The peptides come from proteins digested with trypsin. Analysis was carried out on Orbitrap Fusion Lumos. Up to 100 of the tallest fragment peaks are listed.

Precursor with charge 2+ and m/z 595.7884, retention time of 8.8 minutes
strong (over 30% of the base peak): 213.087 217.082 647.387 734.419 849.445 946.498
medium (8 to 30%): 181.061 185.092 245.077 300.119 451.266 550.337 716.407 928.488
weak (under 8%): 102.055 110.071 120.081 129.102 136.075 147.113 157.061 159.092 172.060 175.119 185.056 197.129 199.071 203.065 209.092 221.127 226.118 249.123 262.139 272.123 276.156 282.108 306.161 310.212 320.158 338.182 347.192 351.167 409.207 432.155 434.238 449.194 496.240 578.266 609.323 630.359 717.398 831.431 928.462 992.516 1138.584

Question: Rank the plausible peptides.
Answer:
  DEPDSPVLYR, probability 99%

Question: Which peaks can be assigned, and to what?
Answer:
m/z 175.119: y1 +R
m/z 338.182: y2 +Y
m/z 451.266: y3 +L
m/z 550.337: y4 +V
m/z 647.387: y5 +P
m/z 734.419: y6 +S
m/z 849.445: y7 +D
m/z 946.498: y8 +P
m/z 245.077: b2 +DE
m/z 434.238: y3-NH3
m/z 630.359: y5-NH3
m/z 716.407: y6-H2O
m/z 717.398: y6-NH3
m/z 831.431: y7-H2O
m/z 928.488: y8-H2O
m/z 217.082: a2
m/z 185.056: int(DS-H2O)
m/z 185.092: int(SP)
m/z 197.129: int(PV)
m/z 203.065: int(DS)
m/z 213.087: int(PD)
m/z 282.108: int(PDS-H2O)
m/z 300.119: int(PDS)
m/z 310.212: int(PVL)
m/z 496.240: int(PDSPV)
m/z 609.323: int(PDSPVL)
m/z 102.055: immonium E
m/z 136.075: immonium Y

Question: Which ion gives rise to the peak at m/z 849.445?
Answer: That peak, m/z 849.445, is y7: the last 7 residues (DSPVLYR), charge 1+.